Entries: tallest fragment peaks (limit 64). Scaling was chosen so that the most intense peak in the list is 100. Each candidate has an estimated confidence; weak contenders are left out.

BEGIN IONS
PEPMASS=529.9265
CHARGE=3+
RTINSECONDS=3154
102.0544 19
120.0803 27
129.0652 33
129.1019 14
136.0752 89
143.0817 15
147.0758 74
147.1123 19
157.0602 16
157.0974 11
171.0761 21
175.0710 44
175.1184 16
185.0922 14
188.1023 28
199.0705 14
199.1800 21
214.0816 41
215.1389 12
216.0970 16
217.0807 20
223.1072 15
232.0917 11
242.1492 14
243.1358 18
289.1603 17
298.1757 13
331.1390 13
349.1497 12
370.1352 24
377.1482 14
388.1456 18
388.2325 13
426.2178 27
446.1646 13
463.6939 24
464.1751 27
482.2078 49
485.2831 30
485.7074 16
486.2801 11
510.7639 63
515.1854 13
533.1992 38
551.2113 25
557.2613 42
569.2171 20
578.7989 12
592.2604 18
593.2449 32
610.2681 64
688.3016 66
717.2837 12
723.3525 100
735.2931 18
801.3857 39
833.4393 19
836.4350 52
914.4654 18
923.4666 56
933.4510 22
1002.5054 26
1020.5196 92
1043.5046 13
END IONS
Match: NTSELELLMMHNR (confidence 99%)
Precursor error: +2.0 ppm | Share of listed intensity explained: 18% | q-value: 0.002 | Precursor neutral mass: 1586.758 Da | Termini: one end was not made by the enzyme | Residues the ladder does not order: N1-T2, S3-E4
Ion assignments: y5 at 688.3016 | y4 at 557.2613 | y6 at 801.3857 | a2 at 188.1023 | y3 at 426.2178 | E immonium at 102.0544 | y7 at 914.4654 | y2 at 289.1603 | y1 at 175.1184 | b2 at 216.0970 | b2-17 at 199.0705 | y8 at 1043.5046 | y9(2+) at 578.7989

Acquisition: Biological source: Arabidopsis thaliana. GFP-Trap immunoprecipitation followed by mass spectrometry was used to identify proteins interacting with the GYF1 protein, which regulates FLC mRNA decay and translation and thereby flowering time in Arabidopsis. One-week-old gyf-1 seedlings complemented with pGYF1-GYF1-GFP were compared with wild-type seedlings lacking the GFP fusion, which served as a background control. The sample: material: seedlings; time: 1 week old; genotype: gyf-1 complemented with pGYF1-GYF1-GFP; treatment: GFP-Trap pull-down; extract: GFP-Trap immunoprecipitate, on-bead digest. The proteins were cleaved with trypsin. Fragmentation was carried out by HCD, with Orbitrap Eclipse as the instrument.